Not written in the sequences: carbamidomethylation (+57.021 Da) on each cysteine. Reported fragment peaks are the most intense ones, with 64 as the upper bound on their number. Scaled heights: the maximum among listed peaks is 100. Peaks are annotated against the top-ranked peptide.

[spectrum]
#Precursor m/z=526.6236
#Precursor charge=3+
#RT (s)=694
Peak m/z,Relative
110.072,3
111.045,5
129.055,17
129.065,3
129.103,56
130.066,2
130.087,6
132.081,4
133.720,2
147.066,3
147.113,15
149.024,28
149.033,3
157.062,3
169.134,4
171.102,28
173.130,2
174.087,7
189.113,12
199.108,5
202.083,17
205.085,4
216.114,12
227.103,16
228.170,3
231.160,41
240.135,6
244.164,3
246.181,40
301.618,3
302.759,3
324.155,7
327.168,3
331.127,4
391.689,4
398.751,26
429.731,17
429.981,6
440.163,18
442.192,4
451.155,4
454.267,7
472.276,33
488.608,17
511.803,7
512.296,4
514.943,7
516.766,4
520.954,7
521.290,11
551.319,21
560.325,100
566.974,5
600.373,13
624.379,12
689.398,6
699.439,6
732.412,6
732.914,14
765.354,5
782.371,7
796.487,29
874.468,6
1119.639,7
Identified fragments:
  147.113 y1
  246.181 y2
  472.276 y4
  600.373 y5
  699.439 y6
  398.751 y7++
  511.803 y9++
  1119.639 y10
  560.325 y10++
  624.379 y11++
  732.412 y13++
  488.608 y13+++
  202.083 b2
  331.127 b3
  327.168 b6++
  782.371 b7
  391.689 b7++
  129.103 y1-H2O
  130.087 y1-NH3
  228.170 y2-H2O
  454.267 y4-H2O
  551.319 y10-H2O++
  442.192 b4-NH3
  174.087 a2
  520.954 parent-NH3+++
  199.108 int PE-CO
  227.103 int PE
  324.155 int PPE
  521.290 parent-NH3+++ isotope
Best match: NSEKPPEPVKPEVK
Confidence: confident
Elemental formula: C70H116N18O23
Theoretical neutral mass: 1576.8461 Da
Precursor mass error: +1.8 ppm
Explained intensity: 60%
Bond coverage: 12 of 13

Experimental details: The analysed material came from Homo sapiens. Fragmentation: HCD.